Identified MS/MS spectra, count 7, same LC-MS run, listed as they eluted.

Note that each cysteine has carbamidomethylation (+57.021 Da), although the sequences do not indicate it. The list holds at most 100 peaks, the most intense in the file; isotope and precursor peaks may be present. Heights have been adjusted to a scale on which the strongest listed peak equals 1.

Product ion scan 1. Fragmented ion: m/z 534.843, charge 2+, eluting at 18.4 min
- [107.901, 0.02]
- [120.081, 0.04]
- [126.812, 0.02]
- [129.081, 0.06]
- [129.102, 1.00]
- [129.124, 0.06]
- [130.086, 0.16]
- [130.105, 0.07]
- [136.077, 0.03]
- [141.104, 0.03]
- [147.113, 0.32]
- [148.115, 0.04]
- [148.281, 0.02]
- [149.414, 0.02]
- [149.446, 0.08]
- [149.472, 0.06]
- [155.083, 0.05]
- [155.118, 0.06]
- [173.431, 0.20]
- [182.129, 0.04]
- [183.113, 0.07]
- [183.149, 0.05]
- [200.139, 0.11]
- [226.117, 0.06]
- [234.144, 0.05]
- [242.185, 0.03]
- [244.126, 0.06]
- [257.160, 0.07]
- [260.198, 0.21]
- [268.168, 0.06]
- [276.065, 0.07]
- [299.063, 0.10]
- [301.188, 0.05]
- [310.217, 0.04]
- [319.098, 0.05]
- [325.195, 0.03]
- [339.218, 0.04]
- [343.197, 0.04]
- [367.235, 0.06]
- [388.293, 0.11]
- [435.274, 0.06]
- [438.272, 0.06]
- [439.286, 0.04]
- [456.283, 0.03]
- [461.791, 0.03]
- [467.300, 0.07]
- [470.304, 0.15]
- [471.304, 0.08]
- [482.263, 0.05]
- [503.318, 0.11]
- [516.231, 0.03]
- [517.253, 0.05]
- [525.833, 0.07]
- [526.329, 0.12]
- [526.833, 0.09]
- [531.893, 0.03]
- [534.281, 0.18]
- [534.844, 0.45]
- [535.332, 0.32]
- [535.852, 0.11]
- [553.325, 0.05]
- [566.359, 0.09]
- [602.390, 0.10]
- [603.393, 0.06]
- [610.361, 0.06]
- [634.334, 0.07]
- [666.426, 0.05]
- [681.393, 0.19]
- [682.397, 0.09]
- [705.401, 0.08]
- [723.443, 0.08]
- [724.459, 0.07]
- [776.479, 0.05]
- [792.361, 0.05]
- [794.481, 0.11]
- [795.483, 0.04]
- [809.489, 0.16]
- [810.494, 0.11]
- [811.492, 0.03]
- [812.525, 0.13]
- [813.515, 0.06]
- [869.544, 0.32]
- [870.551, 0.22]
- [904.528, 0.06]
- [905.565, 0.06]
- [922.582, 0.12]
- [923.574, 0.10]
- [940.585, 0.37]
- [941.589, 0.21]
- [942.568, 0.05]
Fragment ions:
mz,ion
129.102,y1-H2O
130.086,y1-NH3
130.105,y1-H2O+i
147.113,y1
148.115,y1+i
155.083,int(GP)
182.129,b2-H2O
183.113,b2-NH3
200.139,b2
226.117,int(AGP)
242.185,y2-H2O
257.160,b3
260.198,y2
268.168,int(GPI)
343.197,int(VDK)
367.235,int(GPIV)
388.293,y3
435.274,y8^2
456.283,int(IVDK)
461.791,b9^2
467.300,b5
503.318,y4
525.833,parent-H2O^2
526.329,parent-NH3^2
526.833,parent-NH3^2+i
534.844,parent^2
566.359,b6
602.390,y5
603.393,y5+i
681.393,b7
682.397,b7+i
809.489,b8
810.494,b8+i
811.492,b8+2i
812.525,y7
869.544,y8
870.551,y8+i
922.582,b9
923.574,y9-NH3
940.585,y9
941.589,y9+i
Possible identities: {"KAGPIVDKIK": "confident"}
Bonds covered: 8 of 9
Protein match: Metallo-beta-lactamase domain protein (HMPREF0397_1186, D5RDA1)
Protein's organism: Fusobacterium nucleatum
Order taken from the database: P4-I5

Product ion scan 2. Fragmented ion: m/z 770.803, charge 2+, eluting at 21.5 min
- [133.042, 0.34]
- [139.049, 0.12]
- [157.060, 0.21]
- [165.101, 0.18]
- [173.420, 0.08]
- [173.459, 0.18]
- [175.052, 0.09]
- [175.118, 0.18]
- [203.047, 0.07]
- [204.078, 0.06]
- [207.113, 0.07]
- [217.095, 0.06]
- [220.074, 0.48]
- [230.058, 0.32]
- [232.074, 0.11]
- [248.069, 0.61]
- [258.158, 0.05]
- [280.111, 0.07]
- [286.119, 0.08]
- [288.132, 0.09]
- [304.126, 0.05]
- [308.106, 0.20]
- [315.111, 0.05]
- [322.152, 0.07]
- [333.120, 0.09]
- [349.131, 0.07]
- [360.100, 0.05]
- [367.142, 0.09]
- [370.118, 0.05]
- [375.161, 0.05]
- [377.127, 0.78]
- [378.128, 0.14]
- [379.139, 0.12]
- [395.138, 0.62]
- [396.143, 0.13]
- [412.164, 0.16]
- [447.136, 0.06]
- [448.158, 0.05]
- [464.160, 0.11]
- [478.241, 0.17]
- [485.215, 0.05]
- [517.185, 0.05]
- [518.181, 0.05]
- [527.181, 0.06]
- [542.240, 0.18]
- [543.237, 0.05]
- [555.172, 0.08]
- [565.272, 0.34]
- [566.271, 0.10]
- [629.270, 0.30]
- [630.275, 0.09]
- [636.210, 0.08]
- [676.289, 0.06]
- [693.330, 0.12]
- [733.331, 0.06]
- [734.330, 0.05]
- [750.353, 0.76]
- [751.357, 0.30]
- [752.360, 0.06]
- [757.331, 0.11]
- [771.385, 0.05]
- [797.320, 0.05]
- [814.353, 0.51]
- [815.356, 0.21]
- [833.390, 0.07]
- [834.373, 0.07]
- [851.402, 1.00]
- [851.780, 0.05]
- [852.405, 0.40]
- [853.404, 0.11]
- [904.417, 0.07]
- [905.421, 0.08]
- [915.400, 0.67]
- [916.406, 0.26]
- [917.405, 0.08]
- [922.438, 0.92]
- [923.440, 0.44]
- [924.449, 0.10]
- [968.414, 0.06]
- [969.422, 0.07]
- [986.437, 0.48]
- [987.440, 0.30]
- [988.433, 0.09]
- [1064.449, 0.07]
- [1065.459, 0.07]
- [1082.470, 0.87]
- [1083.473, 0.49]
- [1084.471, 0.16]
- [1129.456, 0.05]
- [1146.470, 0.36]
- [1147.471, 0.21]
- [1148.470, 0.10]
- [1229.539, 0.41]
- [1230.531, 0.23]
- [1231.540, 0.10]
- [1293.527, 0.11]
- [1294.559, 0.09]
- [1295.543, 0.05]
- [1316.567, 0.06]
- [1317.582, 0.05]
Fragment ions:
mz,ion
133.042,a1
175.118,y1
204.078,int(CA-CO)
220.074,a2
230.058,b2-H2O
232.074,int(CA)
248.069,b2
258.158,y2-CH4SO
280.111,int(FC-CO)
308.106,int(FC)
315.111,int(CAT-H2O)
322.152,y2
333.120,int(CAT)
367.142,a3
377.127,b3-H2O
378.128,b3-H2O+i
395.138,b3
396.143,b3+i
478.241,y4-CH4SO
485.215,y3
542.240,y4
555.172,b4
565.272,y5-CH4SO
566.271,y5-CH4SO+i
629.270,y5
630.275,y5+i
693.330,y6-CH4SO
750.353,y7-CH4SO
751.357,y7-CH4SO+i
752.360,y7-CH4SO+2i
757.331,y6
797.320,y7-NH3
814.353,y7
815.356,y7+i
851.402,y8-CH4SO
852.405,y8-CH4SO+i
853.404,y8-CH4SO+2i
915.400,y8
916.406,y8+i
917.405,y8+2i
922.438,y9-CH4SO
923.440,y9-CH4SO+i
924.449,y9-CH4SO+2i
968.414,y9-H2O
969.422,y9-NH3
986.437,y9
987.440,y9+i
1082.470,y10-CH4SO
1083.473,y10-CH4SO+i
1084.471,y10-CH4SO+2i
1129.456,y10-NH3
1146.470,y10
1147.471,y10+i
1148.470,y10+2i
1229.539,y11-CH4SO
1293.527,y11
1316.567,y12-CH4SO
1317.582,y12-CH4SO+i
Possible identities: {"CSFCATGQSGYM[Oxidation]R": "confident"}
Bonds covered: 11 of 12
Protein match: Probable dual-specificity RNA methyltransferase RlmN (rlmN, Q8RFZ9)
Protein's organism: Fusobacterium nucleatum
Order taken from the database: C1-S2

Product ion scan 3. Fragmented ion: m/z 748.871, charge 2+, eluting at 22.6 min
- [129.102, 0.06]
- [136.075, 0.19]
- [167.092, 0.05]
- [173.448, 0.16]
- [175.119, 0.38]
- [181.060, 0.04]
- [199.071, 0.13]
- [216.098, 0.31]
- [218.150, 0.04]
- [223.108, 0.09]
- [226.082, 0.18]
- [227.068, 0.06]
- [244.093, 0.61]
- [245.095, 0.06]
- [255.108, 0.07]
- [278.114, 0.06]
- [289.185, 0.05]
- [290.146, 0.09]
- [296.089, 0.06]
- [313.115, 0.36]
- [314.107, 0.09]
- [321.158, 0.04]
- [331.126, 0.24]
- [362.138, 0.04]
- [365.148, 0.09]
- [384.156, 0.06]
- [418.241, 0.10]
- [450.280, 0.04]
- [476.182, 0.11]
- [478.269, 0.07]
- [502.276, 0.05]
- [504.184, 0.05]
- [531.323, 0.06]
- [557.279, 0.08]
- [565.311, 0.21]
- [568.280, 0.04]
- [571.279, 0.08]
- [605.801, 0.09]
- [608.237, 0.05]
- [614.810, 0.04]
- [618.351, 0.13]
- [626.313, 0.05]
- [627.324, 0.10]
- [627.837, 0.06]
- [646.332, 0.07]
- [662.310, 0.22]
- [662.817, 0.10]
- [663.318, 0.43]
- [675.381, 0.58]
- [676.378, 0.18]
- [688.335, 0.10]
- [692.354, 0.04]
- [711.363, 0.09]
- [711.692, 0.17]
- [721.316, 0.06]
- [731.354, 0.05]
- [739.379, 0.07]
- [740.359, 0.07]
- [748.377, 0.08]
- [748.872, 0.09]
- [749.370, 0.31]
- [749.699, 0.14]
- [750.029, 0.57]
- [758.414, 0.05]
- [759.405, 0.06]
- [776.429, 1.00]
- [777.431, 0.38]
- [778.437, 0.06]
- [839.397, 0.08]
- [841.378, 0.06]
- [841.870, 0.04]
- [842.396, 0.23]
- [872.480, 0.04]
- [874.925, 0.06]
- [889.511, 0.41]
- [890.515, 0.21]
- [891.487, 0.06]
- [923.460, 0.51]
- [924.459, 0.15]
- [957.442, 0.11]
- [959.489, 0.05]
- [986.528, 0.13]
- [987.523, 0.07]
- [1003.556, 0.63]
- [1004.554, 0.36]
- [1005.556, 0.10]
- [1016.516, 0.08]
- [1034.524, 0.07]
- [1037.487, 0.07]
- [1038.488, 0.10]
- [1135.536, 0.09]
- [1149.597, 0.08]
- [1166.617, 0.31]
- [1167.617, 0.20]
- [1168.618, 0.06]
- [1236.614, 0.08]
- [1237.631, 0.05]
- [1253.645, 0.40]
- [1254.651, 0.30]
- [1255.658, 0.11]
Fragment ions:
mz,ion
136.075,Y immonium
175.119,y1
216.098,a2
226.082,b2-H2O
227.068,b2-NH3
244.093,b2
245.095,b2+i
278.114,int(YN)
290.146,y2
313.115,b3-H2O
331.126,b3
365.148,int(SYN)
418.241,y3
476.182,b4-H2O
502.276,y9^2
531.323,y4
608.237,b5
618.351,y5
627.324,y11^2
675.381,y6
676.378,y6+i
721.316,b6
740.359,parent-NH3^2
748.872,parent^2
758.414,y7-H2O
759.405,y7-NH3
776.429,y7
777.431,y7+i
778.437,y7+2i
872.480,y8-NH3
889.511,y8
890.515,y8+i
986.528,y9-NH3
987.523,y9-NH3+i
1003.556,y9
1004.554,y9+i
1005.556,y9+2i
1149.597,y10-NH3
1166.617,y10
1167.617,y10+i
1168.618,y10+2i
1236.614,y11-NH3
1253.645,y11
1254.651,y11+i
1255.658,y11+2i
Possible identities: {"NESYNLTGSIKDR": "confident"}
Bonds covered: 11 of 12
Protein match: Pyridoxal-phosphate dependent protein (srpG2, D5RAF5)
Protein's organism: Fusobacterium nucleatum
Order taken from the database: N1-E2

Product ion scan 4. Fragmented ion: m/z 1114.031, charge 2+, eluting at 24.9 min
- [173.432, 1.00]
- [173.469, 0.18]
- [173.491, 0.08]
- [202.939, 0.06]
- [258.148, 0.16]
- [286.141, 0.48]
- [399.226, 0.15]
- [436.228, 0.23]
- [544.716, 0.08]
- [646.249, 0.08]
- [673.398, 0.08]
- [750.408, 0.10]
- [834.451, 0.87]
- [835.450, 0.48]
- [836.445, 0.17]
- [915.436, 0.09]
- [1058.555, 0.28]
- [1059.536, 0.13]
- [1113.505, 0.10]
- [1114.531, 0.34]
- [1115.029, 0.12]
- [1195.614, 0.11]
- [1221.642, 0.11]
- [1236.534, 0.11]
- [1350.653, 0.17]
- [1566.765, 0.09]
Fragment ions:
mz,ion
258.148,a3
286.141,b3
399.226,b4
1058.555,y9
1221.642,y10
1350.653,y11
1566.765,y13
Possible identities: {"GDIIFDTDEYPNRKTDAEK": "fairly confident"}
Bonds covered: 6 of 18
Protein match: Acetyl-CoA C-acetyltransferase (atoB, D5RE94)
Protein's organism: Fusobacterium nucleatum
Order taken from the database: G1-I3, F5-D6, T7-D8, P11-K19

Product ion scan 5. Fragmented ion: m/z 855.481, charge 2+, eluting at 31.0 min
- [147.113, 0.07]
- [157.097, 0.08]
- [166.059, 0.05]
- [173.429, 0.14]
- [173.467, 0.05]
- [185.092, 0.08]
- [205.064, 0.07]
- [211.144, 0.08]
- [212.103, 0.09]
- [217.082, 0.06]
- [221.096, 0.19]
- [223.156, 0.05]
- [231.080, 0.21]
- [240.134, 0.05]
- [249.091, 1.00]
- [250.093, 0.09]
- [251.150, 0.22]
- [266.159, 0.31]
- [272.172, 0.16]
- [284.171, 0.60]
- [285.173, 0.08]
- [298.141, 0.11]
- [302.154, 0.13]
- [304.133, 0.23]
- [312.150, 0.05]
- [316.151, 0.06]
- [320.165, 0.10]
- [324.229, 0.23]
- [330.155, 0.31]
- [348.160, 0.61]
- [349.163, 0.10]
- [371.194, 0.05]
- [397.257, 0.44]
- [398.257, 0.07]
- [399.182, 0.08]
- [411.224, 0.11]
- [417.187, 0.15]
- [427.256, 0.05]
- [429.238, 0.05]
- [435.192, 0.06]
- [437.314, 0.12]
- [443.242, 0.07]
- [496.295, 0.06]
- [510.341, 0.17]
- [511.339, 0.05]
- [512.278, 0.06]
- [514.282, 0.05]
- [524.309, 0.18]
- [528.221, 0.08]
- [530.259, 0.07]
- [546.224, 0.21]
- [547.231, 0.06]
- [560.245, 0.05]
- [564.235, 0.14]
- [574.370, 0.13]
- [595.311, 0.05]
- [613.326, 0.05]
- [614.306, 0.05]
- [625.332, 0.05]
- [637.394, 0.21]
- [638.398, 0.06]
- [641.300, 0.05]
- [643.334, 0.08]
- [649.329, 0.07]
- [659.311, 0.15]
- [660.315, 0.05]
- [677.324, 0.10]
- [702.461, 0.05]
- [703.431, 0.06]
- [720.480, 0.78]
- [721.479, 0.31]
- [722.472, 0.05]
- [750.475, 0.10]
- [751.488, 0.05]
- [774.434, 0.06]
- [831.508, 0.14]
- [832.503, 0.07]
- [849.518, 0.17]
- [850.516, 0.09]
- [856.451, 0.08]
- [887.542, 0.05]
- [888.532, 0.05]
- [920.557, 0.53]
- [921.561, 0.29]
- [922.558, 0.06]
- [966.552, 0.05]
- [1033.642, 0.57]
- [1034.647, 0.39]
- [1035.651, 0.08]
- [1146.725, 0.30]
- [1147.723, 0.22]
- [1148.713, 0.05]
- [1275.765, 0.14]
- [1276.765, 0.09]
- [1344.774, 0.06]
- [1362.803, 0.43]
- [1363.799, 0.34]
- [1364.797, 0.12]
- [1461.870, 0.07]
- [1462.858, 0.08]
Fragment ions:
mz,ion
147.113,y1
185.092,b2-CH4SO
211.144,int(PL)
217.082,int(SE)
221.096,a2
223.156,int(IH-CO)
231.080,b2-H2O
249.091,b2
250.093,b2+i
251.150,int(IH)
284.171,y2
285.173,y2+i
298.141,int(AEP)
316.151,int(VSE)
320.165,a3
324.229,int(PLI)
348.160,b3
349.163,b3+i
371.194,b4-CH4SO
397.257,y3
398.257,y3+i
411.224,int(IAEP)
427.256,int(EIIA)
429.238,int(VSEI)
435.192,b4
437.314,int(PLII)
510.341,y4
546.224,b5-H2O
547.231,b5-H2O+i
564.235,b5
574.370,int(PLIIH)
659.311,b6-H2O
660.315,b6-H2O+i
677.324,b6
720.480,y6
721.479,y6+i
831.508,y7-H2O
849.518,y7
850.516,y7+i
920.557,y8
921.561,y8+i
922.558,y8+2i
1033.642,y9
1034.647,y9+i
1035.651,y9+2i
1146.725,y10
1147.723,y10+i
1275.765,y11
1276.765,y11+i
1362.803,y12
1363.799,y12+i
1364.797,y12+2i
1461.870,y13
Possible identities: {"M[Oxidation]TVSEIIAEPLIIHK": "confident"}
Bonds covered: 12 of 14
Protein match: ABC transporter, ATP-binding protein (oppF4, D5RBU9)
Protein's organism: Fusobacterium nucleatum
Order taken from the database: M1-T2, P10-L11

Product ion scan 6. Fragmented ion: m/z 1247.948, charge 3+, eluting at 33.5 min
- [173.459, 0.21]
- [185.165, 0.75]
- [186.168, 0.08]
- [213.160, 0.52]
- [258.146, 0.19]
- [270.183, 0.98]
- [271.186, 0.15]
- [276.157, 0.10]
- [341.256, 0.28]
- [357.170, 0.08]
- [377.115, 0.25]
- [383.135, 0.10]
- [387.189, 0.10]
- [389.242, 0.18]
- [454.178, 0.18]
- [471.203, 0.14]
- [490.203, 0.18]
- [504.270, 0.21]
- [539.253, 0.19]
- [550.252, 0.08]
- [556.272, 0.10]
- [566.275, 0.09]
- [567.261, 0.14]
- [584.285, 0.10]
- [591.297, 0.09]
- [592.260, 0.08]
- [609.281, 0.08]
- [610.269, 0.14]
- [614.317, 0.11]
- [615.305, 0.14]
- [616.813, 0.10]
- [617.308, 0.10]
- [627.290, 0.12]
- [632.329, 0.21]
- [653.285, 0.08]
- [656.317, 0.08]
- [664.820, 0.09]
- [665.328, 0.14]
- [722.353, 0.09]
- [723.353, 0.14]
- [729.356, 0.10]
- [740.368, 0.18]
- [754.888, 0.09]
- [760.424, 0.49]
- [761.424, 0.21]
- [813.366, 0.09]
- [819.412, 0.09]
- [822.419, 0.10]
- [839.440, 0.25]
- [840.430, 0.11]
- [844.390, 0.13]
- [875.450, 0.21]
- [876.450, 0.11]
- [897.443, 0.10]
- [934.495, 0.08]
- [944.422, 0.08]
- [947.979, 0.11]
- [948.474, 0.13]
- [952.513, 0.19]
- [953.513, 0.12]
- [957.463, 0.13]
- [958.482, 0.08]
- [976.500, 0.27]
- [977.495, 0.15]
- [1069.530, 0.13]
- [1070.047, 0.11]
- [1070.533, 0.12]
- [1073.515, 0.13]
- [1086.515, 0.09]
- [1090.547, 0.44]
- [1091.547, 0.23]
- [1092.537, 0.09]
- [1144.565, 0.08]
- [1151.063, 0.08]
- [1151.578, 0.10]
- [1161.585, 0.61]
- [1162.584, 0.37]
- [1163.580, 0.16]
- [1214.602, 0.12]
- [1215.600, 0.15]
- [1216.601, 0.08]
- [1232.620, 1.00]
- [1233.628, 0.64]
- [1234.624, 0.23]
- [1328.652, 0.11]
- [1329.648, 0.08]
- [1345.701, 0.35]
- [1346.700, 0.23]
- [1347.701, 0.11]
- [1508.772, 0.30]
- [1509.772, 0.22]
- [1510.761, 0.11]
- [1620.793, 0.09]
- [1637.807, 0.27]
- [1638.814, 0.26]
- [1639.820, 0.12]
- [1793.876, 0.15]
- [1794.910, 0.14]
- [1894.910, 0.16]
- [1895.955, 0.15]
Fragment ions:
mz,ion
185.165,a2
186.168,a2+i
213.160,b2
258.146,y2-H2O
270.183,b3
271.186,b3+i
276.157,y2
377.115,int(NDM[Oxidation])
387.189,int(TGVE)
389.242,y3
504.270,y4
614.317,y5-H2O
615.305,y5-NH3
616.813,y11^2
632.329,y5
754.888,y13^2
760.424,y6
761.424,y6+i
819.412,y14^2
822.419,b11-NH3
839.440,b11
875.450,y7
876.450,y7+i
897.443,y16^2
947.979,y17^2
948.474,y17^2+i
952.513,b12
953.513,b12+i
958.482,y8-H2O
976.500,y8
977.495,y8+i
1069.530,y20^2
1073.515,y9-NH3
1090.547,y9
1091.547,y9+i
1144.565,y10-NH3
1151.063,y21^2
1161.585,y10
1162.584,y10+i
1163.580,y10+2i
1214.602,y11-H2O
1215.600,y11-NH3
1216.601,y11-NH3+i
1232.620,y11
1233.628,y11+i
1234.624,y11+2i
1328.652,b15
1329.648,b15+i
1345.701,y12
1346.700,y12+i
1347.701,y12+2i
1508.772,y13
1509.772,y13+i
1620.793,y14-NH3
1637.807,y14
1638.814,y14+i
1639.820,y14+2i
1793.876,y16
Possible identities: {"VIGVGGGGGNAINDM[Oxidation]LYSGVTGVEYIAANTDKQDLEK": "confident"}
Bonds covered: 22 of 36
Protein match: Cell division protein FtsZ (ftsZ, D5RBA6)
Protein's organism: Fusobacterium nucleatum
Order taken from the database: V1-I2, V4-A11, N13-M15, S18-V20, G22-V23, E36-K37

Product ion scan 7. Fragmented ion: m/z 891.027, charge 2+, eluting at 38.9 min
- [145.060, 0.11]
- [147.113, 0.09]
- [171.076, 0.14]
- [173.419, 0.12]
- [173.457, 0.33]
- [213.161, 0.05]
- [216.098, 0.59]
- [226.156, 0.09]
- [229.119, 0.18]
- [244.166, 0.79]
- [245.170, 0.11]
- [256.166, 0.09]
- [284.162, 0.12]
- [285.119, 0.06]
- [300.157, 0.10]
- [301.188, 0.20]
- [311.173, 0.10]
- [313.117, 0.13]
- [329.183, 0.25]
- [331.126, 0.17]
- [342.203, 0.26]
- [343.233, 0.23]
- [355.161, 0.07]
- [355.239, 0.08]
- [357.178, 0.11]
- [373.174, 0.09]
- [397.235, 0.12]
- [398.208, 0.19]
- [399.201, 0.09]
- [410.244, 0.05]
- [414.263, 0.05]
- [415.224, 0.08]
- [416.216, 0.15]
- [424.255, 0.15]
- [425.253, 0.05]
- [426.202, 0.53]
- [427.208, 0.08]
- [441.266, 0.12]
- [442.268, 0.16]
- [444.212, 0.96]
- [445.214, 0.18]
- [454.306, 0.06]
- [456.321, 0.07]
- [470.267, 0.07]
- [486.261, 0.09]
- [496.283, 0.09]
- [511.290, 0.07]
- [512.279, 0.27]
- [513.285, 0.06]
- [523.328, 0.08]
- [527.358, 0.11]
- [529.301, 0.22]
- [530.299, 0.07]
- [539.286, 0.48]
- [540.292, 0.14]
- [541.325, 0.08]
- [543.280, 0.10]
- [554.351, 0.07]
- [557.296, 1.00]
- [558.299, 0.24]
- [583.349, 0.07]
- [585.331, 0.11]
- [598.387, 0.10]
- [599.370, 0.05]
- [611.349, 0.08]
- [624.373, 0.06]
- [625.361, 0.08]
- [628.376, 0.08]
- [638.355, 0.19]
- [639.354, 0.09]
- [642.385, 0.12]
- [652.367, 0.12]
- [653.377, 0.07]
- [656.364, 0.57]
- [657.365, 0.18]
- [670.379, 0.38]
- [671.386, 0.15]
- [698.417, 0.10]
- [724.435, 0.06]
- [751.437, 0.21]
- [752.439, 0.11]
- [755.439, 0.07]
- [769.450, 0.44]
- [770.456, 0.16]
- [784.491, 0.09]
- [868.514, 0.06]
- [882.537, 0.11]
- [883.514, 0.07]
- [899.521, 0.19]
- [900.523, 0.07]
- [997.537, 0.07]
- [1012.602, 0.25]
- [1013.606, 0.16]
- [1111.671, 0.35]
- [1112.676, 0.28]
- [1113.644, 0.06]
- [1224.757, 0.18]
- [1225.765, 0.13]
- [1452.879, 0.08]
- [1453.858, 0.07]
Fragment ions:
mz,ion
145.060,b2
147.113,y1
213.161,int(IV)
216.098,b3
226.156,y2-H2O
229.119,int(ID)
244.166,y2
245.170,y2+i
256.166,int(AAL)
300.157,int(AID)
301.188,a4
311.173,b4-H2O
329.183,b4
342.203,int(IDL)
343.233,y3
357.178,int(GAID)
373.174,int(DSVA)
416.216,a5
426.202,b5-H2O
427.208,b5-H2O+i
441.266,y9-H2O^2
444.212,b5
445.214,b5+i
456.321,y4
527.358,y5
529.301,a6
530.299,a6+i
539.286,b6-H2O
540.292,b6-H2O+i
557.296,b6
558.299,b6+i
598.387,y6
642.385,a7
652.367,b7-H2O
670.379,b7
671.386,b7+i
751.437,b8-H2O
752.439,b8-H2O+i
769.450,b8
770.456,b8+i
784.491,y8
882.537,b9
899.521,y9
900.523,y9+i
997.537,b10
1012.602,y10
1013.606,y10+i
1111.671,y11
1112.676,y11+i
1224.757,y12
1225.765,y12+i
1452.879,y14
Possible identities: {"SGAIDLIVIDSVAALVPK": "confident"}
Bonds covered: 15 of 17
Protein match: Protein RecA (recA, Q8RFY0)
Protein's organism: Fusobacterium nucleatum
Order taken from the database: S1-G2, S11-V12

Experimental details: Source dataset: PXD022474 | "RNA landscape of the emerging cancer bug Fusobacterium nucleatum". The origin of the sample is Fusobacterium nucleatum subsp. nucleatum ATCC 23726. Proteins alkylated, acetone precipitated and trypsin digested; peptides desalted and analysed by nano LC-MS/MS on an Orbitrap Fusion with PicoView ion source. Conditions of this sample: strain: ATCC 23726. Protease for the digest: trypsin. Fragment spectra were generated by HCD and measured on Orbitrap Fusion.